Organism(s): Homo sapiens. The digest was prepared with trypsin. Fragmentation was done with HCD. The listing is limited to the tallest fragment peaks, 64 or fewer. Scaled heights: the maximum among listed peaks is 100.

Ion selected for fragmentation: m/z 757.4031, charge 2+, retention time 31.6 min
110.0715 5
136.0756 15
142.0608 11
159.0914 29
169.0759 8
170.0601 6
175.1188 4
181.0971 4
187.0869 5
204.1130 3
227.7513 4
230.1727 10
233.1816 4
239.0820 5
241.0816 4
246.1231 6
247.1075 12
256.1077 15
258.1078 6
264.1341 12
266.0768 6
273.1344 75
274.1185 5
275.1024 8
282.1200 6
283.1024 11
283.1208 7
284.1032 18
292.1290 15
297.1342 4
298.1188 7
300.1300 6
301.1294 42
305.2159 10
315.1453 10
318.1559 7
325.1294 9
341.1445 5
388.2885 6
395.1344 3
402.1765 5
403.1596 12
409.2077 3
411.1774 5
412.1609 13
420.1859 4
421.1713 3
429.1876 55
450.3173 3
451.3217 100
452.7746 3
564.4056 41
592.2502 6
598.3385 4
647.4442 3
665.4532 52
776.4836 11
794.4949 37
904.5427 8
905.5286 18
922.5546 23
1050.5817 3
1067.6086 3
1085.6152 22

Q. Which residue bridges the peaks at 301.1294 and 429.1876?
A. Between the peaks lies a gap of 128.0582, matching glutamine (Q), for which the residue mass is 128.0586.

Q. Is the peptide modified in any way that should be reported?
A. Yes. Mods: a TMTpro tag on K9.

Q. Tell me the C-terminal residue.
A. Lysine, K.

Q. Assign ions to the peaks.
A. 451.3217 (y1); 564.4056 (y2); 665.4532 (y3); 794.4949 (y4); 922.5546 (y5); 1085.6152 (y6); 301.1294 (b2); 429.1876 (b3); 592.2502 (b4); 647.4442 (y3-H2O); 776.4836 (y4-H2O); 904.5427 (y5-H2O); 905.5286 (y5-NH3); 452.7746 (y5-H2O(2+)); 1067.6086 (y6-H2O); 598.3385 (y7-H2O(2+)); 283.1208 (b2-H2O); 284.1032 (b2-NH3); 411.1774 (b3-H2O); 412.1609 (b3-NH3); 273.1344 (a2); 258.1078 (QE internal); 264.1341 (QY-CO internal); 292.1290 (QY internal); 315.1453 (WQ internal); 403.1596 (YQE-H2O internal); 420.1859 (QYQ internal); 421.1713 (YQE internal); 136.0756 (imm Y); 159.0914 (imm W); 305.2159 (cleaved tag)

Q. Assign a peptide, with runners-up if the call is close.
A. NWQYQETIK[+304.2071], 99%

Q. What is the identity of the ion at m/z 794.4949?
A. The ion y4 gives the peak at m/z 794.4949; it corresponds to the last 4 residues (ETIK), charge 1+.

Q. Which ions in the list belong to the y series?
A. y1, y2, y3, y4, y5 and y6.